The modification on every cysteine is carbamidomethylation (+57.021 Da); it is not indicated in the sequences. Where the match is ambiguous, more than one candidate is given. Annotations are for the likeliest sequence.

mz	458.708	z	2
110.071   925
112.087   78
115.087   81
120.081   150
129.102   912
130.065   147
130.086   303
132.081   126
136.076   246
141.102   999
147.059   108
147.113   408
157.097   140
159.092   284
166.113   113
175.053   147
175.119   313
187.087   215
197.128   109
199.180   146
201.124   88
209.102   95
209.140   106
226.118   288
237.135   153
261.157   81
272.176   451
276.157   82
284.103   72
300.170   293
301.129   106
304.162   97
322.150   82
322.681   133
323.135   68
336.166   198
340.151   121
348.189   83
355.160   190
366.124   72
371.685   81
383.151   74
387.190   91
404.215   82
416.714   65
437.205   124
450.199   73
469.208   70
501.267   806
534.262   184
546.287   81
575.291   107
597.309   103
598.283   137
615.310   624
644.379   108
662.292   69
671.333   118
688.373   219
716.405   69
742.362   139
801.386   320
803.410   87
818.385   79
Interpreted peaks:
147.113 → y1 +K
261.157 → y2 +N
348.189 → y3 +S
534.262 → y4 +W
671.333 → y5 +H
336.166 → y5++
742.362 → y6 +A
371.685 → y6++
175.053 → b1 +[+43.0058]-M
383.151 → b3 +AH
129.102 → y1-H2O
130.086 → y1-NH3
147.059 → a1
355.160 → a3
450.199 → precursor-NH3++
110.071 → Imm-H
159.092 → Imm-W
Best candidate: [+43.0058]-MAHWSNK
Est. probability: 90%
Mods: carbamylation on the N-terminus
Calculated mass: 915.4021 Da
Explained intensity: 34%
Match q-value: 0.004
Source protein: Glutathione S-transferase Mu 1 (Gstm1, P10649)
Location: 212-218
Organism: Mus musculus
Precursor neutral mass: 915.401 Da
Residues the ladder does not order: none

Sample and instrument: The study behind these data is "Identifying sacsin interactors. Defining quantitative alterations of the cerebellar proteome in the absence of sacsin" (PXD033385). Organisms in this study: Homo sapiens and Mus musculus. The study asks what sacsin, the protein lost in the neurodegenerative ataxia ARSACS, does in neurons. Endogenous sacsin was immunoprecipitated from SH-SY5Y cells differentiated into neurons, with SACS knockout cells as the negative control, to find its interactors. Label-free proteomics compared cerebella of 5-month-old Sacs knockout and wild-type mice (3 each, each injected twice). Experimental condition: strain: C57BL/6; material: cerebellum; genotype: wild type; extract: whole tissue lysate (8 M urea); method: Orbitrap Exploris 480. The enzyme used for digestion was trypsin. MS2 fragmentation method: HCD.